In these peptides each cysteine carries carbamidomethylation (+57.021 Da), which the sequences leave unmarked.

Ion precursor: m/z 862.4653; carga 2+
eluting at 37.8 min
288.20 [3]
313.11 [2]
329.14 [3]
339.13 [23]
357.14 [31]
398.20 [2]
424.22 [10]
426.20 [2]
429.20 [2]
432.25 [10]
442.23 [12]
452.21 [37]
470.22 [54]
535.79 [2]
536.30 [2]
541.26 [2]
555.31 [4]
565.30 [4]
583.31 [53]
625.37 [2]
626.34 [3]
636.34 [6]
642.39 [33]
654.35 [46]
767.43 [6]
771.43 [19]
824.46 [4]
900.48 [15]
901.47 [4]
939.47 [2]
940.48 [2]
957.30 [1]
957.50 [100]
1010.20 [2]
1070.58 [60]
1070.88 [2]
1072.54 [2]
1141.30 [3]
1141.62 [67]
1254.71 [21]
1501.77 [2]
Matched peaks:
  288.20 y2 +LR
  432.25 y4 +GS
  642.39 y6 +PI
  771.43 y7 +E
  900.48 y8 +E
  957.50 y9 +G
  1070.58 y10 +L
  535.79 y10^2+
  1141.62 y11 +A
  1254.71 y12 +L
  357.14 b4
  470.22 b5 +L
  583.31 b6 +L
  654.35 b7 +A
  767.43 b8 +L
  824.46 b9 +G
  625.37 y6-17
  442.23 y8-17^2+
  339.13 b4-18
  452.21 b5-18
  565.30 b6-18
  636.34 b7-18
  329.14 a4
  555.31 a6
  429.20 internal LGEE
Top candidate: [-17.0265]-QSGTLLALGEEPIGSLR [99%]
Modified residues: cyclisation to pyroglutamate on the N-terminus | Calculated monoisotopic mass: 1722.9152 Da | Share of listed intensity explained: 93% | Bonds covered: 10 of 16 | From protein: 2-oxoisovalerate dehydrogenase subunit alpha (MXAN_4564, Q1D3P1) | Protein positions: 85-101 | Protein's organism: Myxococcus xanthus | Neutral mass: 1722.916 Da | Order not fixed by the main ion series: Q1-T4, P12-I13, G14-S15, L16-R17

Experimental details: Sample: Myxococcus xanthus DK 1622. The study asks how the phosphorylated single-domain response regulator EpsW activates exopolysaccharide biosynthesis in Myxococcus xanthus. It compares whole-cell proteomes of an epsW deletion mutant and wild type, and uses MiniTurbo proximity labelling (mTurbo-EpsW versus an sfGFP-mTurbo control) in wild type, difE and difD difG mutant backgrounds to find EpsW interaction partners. Recorded for this sample: strain: DK1622 background; material: cells. The sample was digested using trypsin. Run on Orbitrap Exploris 480, fragmented with HCD.